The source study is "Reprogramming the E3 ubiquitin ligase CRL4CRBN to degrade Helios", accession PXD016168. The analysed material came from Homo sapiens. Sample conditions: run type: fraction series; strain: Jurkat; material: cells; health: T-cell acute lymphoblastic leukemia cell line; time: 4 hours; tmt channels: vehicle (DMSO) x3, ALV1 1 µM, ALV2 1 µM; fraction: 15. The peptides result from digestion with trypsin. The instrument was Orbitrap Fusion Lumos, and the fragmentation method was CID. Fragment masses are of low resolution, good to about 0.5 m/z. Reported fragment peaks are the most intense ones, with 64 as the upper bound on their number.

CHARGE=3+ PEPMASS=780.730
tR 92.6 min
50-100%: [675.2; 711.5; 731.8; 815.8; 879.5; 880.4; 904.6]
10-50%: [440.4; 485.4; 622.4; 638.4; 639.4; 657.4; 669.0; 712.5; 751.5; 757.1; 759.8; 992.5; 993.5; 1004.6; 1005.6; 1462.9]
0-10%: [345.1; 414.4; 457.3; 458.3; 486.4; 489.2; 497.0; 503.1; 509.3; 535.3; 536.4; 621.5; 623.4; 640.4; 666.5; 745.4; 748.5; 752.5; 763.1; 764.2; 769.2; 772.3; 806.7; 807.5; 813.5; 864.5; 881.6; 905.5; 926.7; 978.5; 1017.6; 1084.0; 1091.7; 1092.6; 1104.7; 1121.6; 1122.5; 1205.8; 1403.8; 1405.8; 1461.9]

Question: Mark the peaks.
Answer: 535.3 is y5; 622.4 is y6 +S; 879.5 is y8 +PC[Carbamidomethyl]; 440.4 is y8++; 992.5 is y9 +L; 497.0 is y9++; 1121.6 is y10 +E; 669.0 is y12++ +SQ; 815.8 is y15++ +PPV; 414.4 is b2 +[TMT6plex]-AL; 485.4 is b3 +A; 711.5 is b5 +PE; 1004.6 is b8 +PPV; 503.1 is b8++; 1091.7 is b9 +S; 675.2 is b11++ +QE; 1461.9 is b12 +L; 731.8 is b12++; 457.3 is a3; 486.4 is b3 isotope; 623.4 is y6 isotope; 712.5 is b5 isotope; 880.4 is y8 isotope; 993.5 is y9 isotope

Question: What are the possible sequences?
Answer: [TMT6plex]-ALAPEPPVSQELPC[Carbamidomethyl]SSEGSR, probability 0.99

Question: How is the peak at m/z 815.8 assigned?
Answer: Identity of m/z 815.8: y15++ - the last 15 residues (PPVSQELPCSSEGSR), charge 2+.

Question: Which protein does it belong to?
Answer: Transcription factor E4F1 (E4F1, Q66K89), residues 348 to 367.